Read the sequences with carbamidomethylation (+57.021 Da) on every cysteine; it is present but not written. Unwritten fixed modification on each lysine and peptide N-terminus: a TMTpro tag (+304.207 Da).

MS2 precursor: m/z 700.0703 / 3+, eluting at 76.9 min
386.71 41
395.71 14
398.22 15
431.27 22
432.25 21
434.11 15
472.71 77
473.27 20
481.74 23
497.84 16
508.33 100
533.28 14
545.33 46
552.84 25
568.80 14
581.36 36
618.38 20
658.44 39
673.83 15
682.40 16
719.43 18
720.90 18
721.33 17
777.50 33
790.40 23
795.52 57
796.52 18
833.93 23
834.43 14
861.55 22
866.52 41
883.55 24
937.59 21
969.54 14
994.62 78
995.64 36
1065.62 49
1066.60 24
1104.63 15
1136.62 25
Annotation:
mz,ion
432.25,y4
545.33,y5
658.44,y6
795.52,y7
398.22,y7 2+
866.52,y8
937.59,y9
994.62,y10
497.84,y10 2+
1065.62,y11
533.28,y11 2+
1136.62,y12
568.80,y12 2+
618.38,b3
719.43,b4
790.40,b5
861.55,b6
1104.63,b9
552.84,b9 2+
581.36,b10 2+
720.90,b13 2+
777.50,b14 2+
833.93,b15 2+
883.55,b16 2+
796.52,y7 iso1
995.64,y10 iso1
1066.60,y11 iso1
Matches: {"EALTAATAAGAAHIIVTGR": 0.99}
Modifications: only the fixed ones
Elemental formula: C85[13C]7H157N25[15N]2O28
Mass error: +1.1 ppm
Intensity explained: 66%
Protein match: HMP-PP hydrolase (Pyridoxal phosphatase) Cof (KY5_3987, A0A291QC26)
Position in protein: 37-55
Taxon: Streptomyces formicae
Precursor neutral mass: 2097.189 Da
Order taken from the database: E1-L3, T17-R19

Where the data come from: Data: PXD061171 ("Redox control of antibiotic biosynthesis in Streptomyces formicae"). The origin of the sample is Streptomyces formicae. Experimental condition: material: whole-cell biomass; medium: SFM agar; time: 5 days growth. Protease: trypsin. MS/MS on Orbitrap Eclipse, fragmentation by CID. Fragment m/z values are accurate only to about 0.5.